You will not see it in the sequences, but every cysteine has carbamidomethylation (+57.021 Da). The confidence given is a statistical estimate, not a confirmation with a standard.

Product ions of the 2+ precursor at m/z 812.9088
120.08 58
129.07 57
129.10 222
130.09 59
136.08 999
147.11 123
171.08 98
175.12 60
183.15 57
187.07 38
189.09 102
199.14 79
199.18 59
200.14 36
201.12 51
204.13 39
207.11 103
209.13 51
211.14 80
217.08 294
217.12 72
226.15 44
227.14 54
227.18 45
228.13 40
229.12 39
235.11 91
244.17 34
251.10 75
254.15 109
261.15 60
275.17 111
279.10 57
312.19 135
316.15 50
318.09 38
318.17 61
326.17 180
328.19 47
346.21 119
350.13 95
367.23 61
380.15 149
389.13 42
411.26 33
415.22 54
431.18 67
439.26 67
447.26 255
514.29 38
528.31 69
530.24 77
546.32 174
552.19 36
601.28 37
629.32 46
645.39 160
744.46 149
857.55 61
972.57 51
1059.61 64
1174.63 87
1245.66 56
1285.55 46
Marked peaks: 129.07 is AG internal | 129.10 is y1-H2O | 130.09 is y1-NH3 | 136.08 is imm(Y) | 147.11 is y1 | 187.07 is AD internal | 189.09 is a2 | 199.14 is VV internal | 200.14 is y2-H2O | 201.12 is y2-NH3 | 207.11 is YA-CO internal | 217.08 is b2 | 229.12 is DI internal | 235.11 is YA internal | 251.10 is DY-CO internal | 275.17 is y3 | 279.10 is DY internal | 316.15 is SDI internal | 318.09 is DSD internal | 328.19 is DIV internal | 346.21 is y4 | 350.13 is DYA internal | 380.15 is b3 | 389.13 is ADSD internal | 415.22 is SDIV internal | 431.18 is DSDI internal | 447.26 is y5 | 546.32 is y6 | 645.39 is y7 | 744.46 is y8 | 857.55 is y9 | 972.57 is y10 | 1059.61 is y11 | 1174.63 is y12 | 1245.66 is y13
Ranking:
- TDYADSDIVVVTAGAK (prob. 0.99)
Modifications: none | Elemental formula: C70H113N17O27 | Precursor mass error: +2.4 ppm | Backbone bonds with an ion: 13 of 15 | Protein match: L-lactate dehydrogenase (ldh, P62056) | Precursor neutral mass: 1623.803 Da

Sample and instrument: The sample derives from Treponema denticola ATCC 35405. Recorded for this sample: strain: ATCC 35405. The digestion used trypsin. For these measurements the instrument was Q Exactive.